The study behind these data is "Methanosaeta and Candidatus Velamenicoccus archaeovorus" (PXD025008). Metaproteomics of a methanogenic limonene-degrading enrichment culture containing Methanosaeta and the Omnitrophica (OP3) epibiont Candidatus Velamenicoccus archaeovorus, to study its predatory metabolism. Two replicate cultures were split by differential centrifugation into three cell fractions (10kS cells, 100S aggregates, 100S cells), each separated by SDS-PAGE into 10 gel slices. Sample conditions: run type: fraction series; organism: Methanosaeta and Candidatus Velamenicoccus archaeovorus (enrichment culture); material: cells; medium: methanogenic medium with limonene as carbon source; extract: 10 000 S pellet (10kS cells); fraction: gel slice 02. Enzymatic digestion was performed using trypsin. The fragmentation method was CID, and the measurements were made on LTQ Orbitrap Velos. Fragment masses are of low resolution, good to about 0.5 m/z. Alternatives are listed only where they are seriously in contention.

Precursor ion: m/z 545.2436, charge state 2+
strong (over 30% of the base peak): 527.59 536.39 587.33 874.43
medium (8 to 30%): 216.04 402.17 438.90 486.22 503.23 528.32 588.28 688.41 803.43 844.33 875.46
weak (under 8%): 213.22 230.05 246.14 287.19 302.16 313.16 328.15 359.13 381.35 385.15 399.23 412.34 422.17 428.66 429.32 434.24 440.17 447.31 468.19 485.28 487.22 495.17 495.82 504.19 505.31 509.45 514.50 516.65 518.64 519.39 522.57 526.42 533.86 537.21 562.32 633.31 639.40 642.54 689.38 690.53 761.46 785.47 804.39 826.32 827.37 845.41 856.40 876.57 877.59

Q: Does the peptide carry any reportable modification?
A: No reportable modification.

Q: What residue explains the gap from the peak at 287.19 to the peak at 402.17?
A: Gap of 114.98 observed, consistent with residue mass 115.03 for aspartate (D).

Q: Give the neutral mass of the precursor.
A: By the relation M = (m/z − 1.00728) × 2, M is 1088.473 Da.

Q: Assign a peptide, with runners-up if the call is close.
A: TNADTPEDAR
P(correct): 0.99
Next best: none in contention

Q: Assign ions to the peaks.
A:
216.04	b2
246.14	y2
287.19	b3
385.15	b4-NH3
402.17	b4
485.28	b5-H2O
486.22	b5-NH3
487.22	b5-NH3 iso1
503.23	b5
504.19	b5 iso1
536.39	parent-H2O++
587.33	y5
588.28	y5 iso1
688.41	y6
689.38	y6 iso1
803.43	y7
804.39	y7 iso1
826.32	b8-H2O
827.37	b8-NH3
844.33	b8
845.41	b8 iso1
856.40	y8-H2O
874.43	y8
875.46	y8 iso1

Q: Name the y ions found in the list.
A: y2, y5, y6, y7 and y8.

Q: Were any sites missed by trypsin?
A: There are none.